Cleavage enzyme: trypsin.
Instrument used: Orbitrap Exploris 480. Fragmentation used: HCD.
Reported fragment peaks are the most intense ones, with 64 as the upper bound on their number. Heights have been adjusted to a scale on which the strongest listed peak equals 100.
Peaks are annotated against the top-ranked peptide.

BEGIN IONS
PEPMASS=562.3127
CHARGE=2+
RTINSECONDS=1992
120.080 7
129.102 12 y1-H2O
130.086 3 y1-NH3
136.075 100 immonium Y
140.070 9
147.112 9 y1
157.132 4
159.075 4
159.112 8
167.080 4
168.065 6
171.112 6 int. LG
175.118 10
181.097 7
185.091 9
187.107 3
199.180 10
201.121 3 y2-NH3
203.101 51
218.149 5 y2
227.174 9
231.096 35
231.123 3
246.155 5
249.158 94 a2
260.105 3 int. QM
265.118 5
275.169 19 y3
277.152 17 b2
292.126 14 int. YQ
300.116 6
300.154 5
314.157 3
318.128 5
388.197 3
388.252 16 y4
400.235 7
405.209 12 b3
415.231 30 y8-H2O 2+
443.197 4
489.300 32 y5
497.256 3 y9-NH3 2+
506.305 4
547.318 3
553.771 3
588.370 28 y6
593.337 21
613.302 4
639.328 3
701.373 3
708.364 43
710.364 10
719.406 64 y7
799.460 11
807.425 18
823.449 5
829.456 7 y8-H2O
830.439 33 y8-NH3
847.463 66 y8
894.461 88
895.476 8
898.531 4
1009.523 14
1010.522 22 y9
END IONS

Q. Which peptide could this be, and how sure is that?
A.
1) LYQMVTLGAK (99%)

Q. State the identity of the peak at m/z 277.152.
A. The peak at m/z 277.152 is the ion b2, which here means the first 2 residues (LY), charge 1+.